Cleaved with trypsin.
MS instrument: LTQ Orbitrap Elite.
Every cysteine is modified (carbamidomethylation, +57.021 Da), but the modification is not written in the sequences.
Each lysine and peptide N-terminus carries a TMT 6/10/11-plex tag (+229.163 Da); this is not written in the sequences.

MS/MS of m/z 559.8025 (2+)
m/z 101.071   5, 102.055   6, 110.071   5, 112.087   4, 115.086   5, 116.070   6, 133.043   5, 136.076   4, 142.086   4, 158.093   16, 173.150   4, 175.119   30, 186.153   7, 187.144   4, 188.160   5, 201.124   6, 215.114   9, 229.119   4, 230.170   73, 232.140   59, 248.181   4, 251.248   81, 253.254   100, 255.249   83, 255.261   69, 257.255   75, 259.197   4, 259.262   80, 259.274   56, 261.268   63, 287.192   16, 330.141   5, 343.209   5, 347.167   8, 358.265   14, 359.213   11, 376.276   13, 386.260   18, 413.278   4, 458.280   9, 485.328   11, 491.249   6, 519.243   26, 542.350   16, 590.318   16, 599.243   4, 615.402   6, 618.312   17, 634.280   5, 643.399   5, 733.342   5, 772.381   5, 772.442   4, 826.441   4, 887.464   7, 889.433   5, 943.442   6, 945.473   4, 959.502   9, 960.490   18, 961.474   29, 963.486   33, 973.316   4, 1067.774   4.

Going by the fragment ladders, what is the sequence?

The precursor ion at m/z 559.8025 carries charge 2+, so its neutral mass is 1117.590 Da.

y series, read from the C-terminus, beginning at water plus a proton (19.018):
y1 175.119: +156.101 = R
y2 232.140: +57.021 = G
y3 347.167: +115.027 = tentatively D
y? 634.280: +287.113 = possibly T + W (order not shown)
y? 733.342: +99.062 = V
From the end of the y ladder to the whole peptide (MH+): 385.26 = possibly R, or G + V, after taking off the terminal +229.16 (order not shown)

With a proton (1.007) as the starting point, the b ladder from the N-terminus reads:
b1 287.192: +286.185 = G with the terminal +229.16
b2 386.260: +99.068 = V
b3 485.328: +99.068 = V
b4 542.350: +57.022 = G
b5 643.399: +101.049 = T
b6 772.442: +129.043 = E
b7 887.464: +115.022 = tentatively D
The last b ion falls 213.12 short of MH+ minus water, which corresponds to possibly G + R, or N + V (order not shown)

Result: GVVGTE{115.022}GR, incomplete where a mass is shown.

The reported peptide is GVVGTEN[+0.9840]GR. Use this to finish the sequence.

115.022: N[+0.9840], 115.027 by calculation
Peptide mass: 1117.593 Da (calculated).

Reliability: near certain
Matched peaks:
102.06: imm(E)
112.09: imm(R-NH3)
158.09: y1-NH3
175.12: y1
215.11: y2-NH3
230.17: whole tag
232.14: y2
259.20: a1
287.19: b1
330.14: y3-NH3
347.17: y3
358.27: a2
386.26: b2
485.33: b3
542.35: b4
615.40: a5
634.28: y6
643.40: b5
733.34: y7
772.44: b6
887.46: b7